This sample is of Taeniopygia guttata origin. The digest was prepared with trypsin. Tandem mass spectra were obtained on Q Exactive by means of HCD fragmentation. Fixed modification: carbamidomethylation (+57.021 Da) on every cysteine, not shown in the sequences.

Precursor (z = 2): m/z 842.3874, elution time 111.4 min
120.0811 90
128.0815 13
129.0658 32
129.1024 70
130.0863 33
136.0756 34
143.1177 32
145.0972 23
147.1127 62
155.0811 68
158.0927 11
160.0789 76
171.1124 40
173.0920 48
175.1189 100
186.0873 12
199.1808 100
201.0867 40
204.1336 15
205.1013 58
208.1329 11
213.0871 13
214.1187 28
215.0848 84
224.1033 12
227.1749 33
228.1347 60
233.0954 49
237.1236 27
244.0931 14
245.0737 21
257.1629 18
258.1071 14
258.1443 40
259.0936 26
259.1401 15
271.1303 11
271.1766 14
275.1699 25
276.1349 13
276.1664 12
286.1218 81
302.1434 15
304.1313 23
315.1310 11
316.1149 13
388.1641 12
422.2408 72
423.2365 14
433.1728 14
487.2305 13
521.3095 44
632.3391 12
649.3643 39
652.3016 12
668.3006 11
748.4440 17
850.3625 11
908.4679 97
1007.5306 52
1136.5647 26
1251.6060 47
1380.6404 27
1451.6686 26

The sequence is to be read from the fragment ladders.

Precursor record: m/z 842.3874 | charge 2+ | neutral mass 1682.760 Da.

The y series is read from the C-terminus and starts from water plus a proton (19.018):
y1 147.1127: +128.0949 = K
y2 275.1699: +128.0572 = Q
y3 422.2408: +147.0709 = F
y4 521.3095: +99.0687 = V
y5 649.3643: +128.0548 = Q
y6 748.4440: +99.0797 = V
y7 908.4679: +160.0239 = C(+57.02)
y8 1007.5306: +99.0627 = V
y9 1136.5647: +129.0341 = E
y10 1251.6060: +115.0413 = D
y11 1380.6404: +129.0344 = E
y12 1451.6686: +71.0282 = A
From the last y ion up to MH+: 232.10 = tentatively M + T, order unknown

b fragments, read from the N-terminus, starting with one proton (1.007):
b2 233.0954: +232.0881 = tentatively M + T, order unknown
b3 304.1313: +71.0359 = A
b4 433.1728: +129.0415 = E

What the steps support is <232.0881>AEDEVCVQVFQK; they leave the rest open.

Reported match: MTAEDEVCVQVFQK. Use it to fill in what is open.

Gap 232.0881 -> MT (232.088)
Its calculated mass is 1682.764 Da, and the precursor gives 1682.760.

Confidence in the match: very strong
Assigned peaks: 120.0811 -> imm F; 129.1024 -> y1-H2O; 130.0863 -> y1-NH3; 145.0972 -> int. TA-CO; 147.1127 -> y1; 155.0811 -> int. TA-H2O; 173.0920 -> int. TA; 201.0867 -> int. AE; 205.1013 -> a2; 215.0848 -> b2-H2O; 228.1347 -> int. VQ; 233.0954 -> b2; 245.0737 -> int. ED; 258.1443 -> y2-NH3; 275.1699 -> y2; 276.1349 -> a3; 286.1218 -> b3-H2O; 304.1313 -> b3; 316.1149 -> int. AED; 388.1641 -> int. CVQ; 422.2408 -> y3; 433.1728 -> b4; 487.2305 -> int. VCVQ; 521.3095 -> y4; 632.3391 -> y5-NH3; 649.3643 -> y5; 748.4440 -> y6; 908.4679 -> y7; 1007.5306 -> y8; 1136.5647 -> y9; 1251.6060 -> y10; 1380.6404 -> y11; 1451.6686 -> y12